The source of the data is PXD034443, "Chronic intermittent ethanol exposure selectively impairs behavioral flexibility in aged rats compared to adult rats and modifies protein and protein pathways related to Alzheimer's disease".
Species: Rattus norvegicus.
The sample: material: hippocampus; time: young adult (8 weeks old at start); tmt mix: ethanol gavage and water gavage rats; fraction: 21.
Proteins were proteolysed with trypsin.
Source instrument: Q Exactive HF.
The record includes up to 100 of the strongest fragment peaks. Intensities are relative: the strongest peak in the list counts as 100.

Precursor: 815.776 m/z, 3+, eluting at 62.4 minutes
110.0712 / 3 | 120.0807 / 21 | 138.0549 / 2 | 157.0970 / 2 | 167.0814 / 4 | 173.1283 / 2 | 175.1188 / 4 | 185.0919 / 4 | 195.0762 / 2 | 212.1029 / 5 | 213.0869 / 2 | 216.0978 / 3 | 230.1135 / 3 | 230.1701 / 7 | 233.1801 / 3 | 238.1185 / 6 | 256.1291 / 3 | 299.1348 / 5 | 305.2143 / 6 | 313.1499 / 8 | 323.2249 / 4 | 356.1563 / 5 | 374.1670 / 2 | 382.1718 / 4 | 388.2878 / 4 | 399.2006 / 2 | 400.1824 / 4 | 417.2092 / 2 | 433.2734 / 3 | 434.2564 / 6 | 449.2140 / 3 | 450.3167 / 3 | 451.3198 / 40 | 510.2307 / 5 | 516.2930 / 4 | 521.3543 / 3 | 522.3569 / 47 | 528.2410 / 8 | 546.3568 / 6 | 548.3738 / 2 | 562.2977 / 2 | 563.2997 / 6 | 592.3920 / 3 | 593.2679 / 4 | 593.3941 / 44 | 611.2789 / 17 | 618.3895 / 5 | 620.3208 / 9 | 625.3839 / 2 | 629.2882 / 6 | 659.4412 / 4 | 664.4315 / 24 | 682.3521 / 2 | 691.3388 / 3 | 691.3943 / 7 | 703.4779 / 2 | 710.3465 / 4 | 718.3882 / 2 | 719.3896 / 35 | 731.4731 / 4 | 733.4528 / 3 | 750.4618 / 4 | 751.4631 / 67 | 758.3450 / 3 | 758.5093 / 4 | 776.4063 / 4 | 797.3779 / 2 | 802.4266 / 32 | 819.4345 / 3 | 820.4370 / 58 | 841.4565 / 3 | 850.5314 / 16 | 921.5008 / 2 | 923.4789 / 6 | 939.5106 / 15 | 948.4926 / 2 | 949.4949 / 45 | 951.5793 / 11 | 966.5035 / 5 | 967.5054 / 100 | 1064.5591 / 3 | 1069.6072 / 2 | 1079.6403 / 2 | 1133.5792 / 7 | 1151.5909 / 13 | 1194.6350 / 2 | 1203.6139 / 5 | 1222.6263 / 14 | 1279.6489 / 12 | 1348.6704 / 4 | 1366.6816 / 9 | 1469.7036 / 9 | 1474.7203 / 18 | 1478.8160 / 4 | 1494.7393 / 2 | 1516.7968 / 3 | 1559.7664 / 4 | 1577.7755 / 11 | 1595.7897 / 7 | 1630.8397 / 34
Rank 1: [TMTpro]-EEGVTFPSAGSQTVSAAAK[TMTpro] 0.99
Modified residues: a TMTpro tag on the N-terminus and a TMTpro tag on K19; Elemental formula: C94[13C]14H175N23[15N]4O36; Theoretical neutral mass: 2444.3044 Da; Bonds covered: 18 of 18; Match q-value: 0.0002; Protein match: Signal transducing adapter molecule 2 (Stam2, Q5XHY7)
Assignments: {"Imm-F": 120.0807, "int. GV": 157.0970, "int. PS-H2O": 167.0814, "int. PS": 185.0919, "int. QT-H2O": 212.1029, "int. SQ": 216.0978, "int. QT": 230.1135, "int. PSA-H2O": 238.1185, "int. PSA": 256.1291, "intact tag": 305.2143, "int. PSAG": 313.1499, "int. GSQT": 374.1670, "int. PSAGS": 400.1824, "b1": 434.2564, "y1": 451.3198, "y2": 522.3569, "int. PSAGSQ": 528.2410, "b2": 563.2997, "y3": 593.3941, "b3": 620.3208, "y4": 664.4315, "a4": 691.3943, "b4": 719.3896, "y5-H2O": 733.4528, "y5": 751.4631, "b5-H2O": 802.4266, "b5": 820.4370, "y6": 850.5314, "a6": 939.5106, "b6-H2O": 949.4949, "y7": 951.5793, "b6": 967.5054, "b7": 1064.5591, "y8": 1079.6403, "b8-H2O": 1133.5792, "b8": 1151.5909, "a9": 1194.6350, "b9": 1222.6263, "b10": 1279.6489, "b11-H2O": 1348.6704, "b11": 1366.6816, "y13": 1478.8160, "b12": 1494.7393, "b13-H2O": 1577.7755, "b13": 1595.7897}